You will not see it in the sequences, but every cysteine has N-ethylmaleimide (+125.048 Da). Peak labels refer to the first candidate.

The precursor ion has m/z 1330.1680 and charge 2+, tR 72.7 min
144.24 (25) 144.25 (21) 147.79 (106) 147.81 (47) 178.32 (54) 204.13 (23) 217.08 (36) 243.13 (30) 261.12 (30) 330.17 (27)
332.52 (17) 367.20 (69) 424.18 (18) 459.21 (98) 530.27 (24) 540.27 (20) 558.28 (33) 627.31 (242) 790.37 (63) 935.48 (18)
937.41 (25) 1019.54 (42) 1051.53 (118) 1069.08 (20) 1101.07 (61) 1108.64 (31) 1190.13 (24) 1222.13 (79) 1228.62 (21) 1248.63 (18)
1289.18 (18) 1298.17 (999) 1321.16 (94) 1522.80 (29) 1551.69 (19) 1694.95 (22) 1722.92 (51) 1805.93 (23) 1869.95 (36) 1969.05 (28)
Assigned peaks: 204.13 is y_2 +GK, 367.20 is y_3 +Y, 627.31 is y_5 +PY, 790.37 is y_6 +Y, 937.41 is y_7 +M[Oxidation], 1551.69 is y_13, 1051.53 is y_18++, 1101.07 is y_19++ +V, 1222.13 is y_21++ +LE, 217.08 is b_2 +SE, 330.17 is b_3 +L, 459.21 is b_4 +E, 558.28 is b_5 +V, 1108.64 is b_10, 1522.80 is b_14, 1722.92 is b_16 +TV, 1869.95 is b_17 +M[Oxidation], 935.48 is b_17++, 1228.62 is b_21++, 1019.54 is y_18-CH4SO++, 1190.13 is y_21-CH4SO++, 540.27 is b_5-H2O, 1298.17 is precursor-CH4SO++, 1321.16 is precursor-H2O++, 243.13 is internal EL, 261.12 is internal YP, 424.18 is internal YPY
Possible identities:
1. SELEVPIAIRPTSETVM[Oxidation]YPYYGK: firm
Precursor error: -1.4 ppm | Explained intensity: 85% | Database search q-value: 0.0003 | Observed mass: 2658.321 Da | Order not shown by the fragments: S1-E2, P6-R10, P11-E14, T15-V16, P19-Y20, G22-K23

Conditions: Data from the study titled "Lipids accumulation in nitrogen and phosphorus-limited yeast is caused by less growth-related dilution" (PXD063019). Organisms in this study: Yarrowia lipolytica and Rhodotorula toruloides. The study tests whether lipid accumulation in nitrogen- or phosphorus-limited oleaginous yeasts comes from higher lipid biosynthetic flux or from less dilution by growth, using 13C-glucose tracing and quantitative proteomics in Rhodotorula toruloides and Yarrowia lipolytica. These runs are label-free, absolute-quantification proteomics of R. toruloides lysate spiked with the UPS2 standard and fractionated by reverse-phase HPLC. Experimental condition: strain: IFO0880; material: cells; method: label-free data-dependent acquisition, Orbitrap Fusion Lumos. Protease used: trypsin. Fragmentation | HCD.